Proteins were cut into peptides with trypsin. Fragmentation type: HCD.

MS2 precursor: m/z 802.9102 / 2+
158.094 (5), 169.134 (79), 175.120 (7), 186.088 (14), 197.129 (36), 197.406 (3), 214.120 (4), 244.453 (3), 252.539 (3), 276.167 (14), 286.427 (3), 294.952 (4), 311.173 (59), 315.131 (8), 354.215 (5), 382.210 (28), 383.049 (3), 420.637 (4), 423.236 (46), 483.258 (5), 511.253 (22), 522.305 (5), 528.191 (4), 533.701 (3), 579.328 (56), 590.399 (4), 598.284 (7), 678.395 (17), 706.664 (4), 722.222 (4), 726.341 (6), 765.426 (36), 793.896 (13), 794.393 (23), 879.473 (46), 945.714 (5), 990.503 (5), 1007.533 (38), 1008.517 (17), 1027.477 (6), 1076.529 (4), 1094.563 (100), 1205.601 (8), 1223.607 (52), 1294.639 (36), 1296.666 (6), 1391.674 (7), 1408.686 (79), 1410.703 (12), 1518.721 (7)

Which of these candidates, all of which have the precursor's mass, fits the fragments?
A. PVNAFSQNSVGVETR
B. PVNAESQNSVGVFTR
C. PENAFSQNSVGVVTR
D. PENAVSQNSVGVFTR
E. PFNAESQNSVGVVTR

It's B: PVNAESQNSVGVFTR. Matched b and y ions by option: 9 for A, 19 for B, 2 for C, 13 for D and 2 for E.

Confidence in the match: almost certain
Interpreted peaks:
  175.120 y1
  276.167 y2
  423.236 y3
  522.305 y4
  579.328 y5
  678.395 y6
  765.426 y7
  879.473 y8
  1007.533 y9
  1094.563 y10
  1223.607 y11
  1294.639 y12
  1408.686 y13
  197.129 b2
  311.173 b3
  382.210 b4
  511.253 b5
  598.284 b6
  726.341 b7
  158.094 y1-17
  990.503 y9-17
  1205.601 y11-18
  169.134 a2
  354.215 a4
  483.258 a5
  793.896 prec-18^2+
  794.393 prec-17^2+
  186.088 internal-NA
  214.120 internal-VN
  315.131 internal-NAE